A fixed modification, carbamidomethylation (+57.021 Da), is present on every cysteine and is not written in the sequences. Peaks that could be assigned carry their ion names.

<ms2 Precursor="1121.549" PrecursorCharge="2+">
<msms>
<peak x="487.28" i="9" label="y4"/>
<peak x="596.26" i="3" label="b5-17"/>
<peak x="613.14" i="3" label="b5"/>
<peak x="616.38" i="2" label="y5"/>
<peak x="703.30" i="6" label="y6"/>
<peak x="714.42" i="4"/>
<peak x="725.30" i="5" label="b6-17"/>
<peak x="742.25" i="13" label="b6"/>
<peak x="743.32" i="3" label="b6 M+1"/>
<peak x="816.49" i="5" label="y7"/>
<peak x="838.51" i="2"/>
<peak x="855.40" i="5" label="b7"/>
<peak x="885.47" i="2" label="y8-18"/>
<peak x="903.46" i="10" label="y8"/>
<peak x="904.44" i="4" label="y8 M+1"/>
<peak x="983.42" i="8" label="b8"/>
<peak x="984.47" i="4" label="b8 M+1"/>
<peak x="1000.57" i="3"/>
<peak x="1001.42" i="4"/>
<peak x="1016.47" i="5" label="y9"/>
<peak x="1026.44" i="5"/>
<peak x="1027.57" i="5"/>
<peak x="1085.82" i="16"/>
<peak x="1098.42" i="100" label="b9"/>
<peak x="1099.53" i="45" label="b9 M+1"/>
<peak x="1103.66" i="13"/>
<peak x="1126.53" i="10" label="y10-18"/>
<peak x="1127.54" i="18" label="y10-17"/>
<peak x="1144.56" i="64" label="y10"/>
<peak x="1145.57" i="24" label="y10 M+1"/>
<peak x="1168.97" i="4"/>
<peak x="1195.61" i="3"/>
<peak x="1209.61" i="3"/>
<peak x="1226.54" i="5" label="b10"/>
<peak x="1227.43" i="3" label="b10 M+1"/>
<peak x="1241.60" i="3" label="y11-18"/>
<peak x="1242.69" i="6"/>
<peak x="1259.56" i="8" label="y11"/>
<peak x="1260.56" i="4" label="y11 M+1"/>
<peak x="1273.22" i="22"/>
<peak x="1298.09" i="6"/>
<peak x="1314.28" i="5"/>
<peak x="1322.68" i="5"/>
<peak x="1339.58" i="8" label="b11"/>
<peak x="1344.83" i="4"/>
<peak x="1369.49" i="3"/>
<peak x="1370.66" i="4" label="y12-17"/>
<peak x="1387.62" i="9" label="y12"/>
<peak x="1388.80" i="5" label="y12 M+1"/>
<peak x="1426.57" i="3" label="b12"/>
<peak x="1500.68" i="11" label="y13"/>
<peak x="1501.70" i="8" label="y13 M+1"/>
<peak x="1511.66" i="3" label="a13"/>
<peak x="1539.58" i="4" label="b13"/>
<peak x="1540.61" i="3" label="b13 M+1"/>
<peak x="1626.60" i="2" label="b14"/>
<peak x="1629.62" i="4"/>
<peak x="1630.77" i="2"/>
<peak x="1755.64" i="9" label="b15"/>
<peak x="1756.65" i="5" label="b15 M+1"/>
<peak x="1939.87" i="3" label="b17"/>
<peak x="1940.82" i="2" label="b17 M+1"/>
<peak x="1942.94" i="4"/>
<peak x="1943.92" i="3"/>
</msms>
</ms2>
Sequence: CRGQ[-17.0265]QEIQDQLSLSEALQR
How sure: 35%
Could also be: CRGQQ[-17.0265]EIQDQLSLSEALQR, probability 35%
The site of the modification is ambiguous.

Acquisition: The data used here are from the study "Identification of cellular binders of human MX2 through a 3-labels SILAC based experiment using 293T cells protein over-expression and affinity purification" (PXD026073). This sample is of Homo sapiens origin. SILAC-labelled 293T cells transfected with tagged constructs; streptavidin affinity purification; pooled samples on SDS-PAGE, in-gel trypsin digestion; nanoLC C18 reversed phase, Orbitrap Velos Pro, data-dependent Top20 CID. Experimental condition: strain: 293T; material: cell lysate; extract: streptavidin affinity purification. The enzyme used for digestion was trypsin. Instrument used: LTQ Orbitrap Velos. Low-resolution MS/MS; allow 0.5 m/z on fragment masses.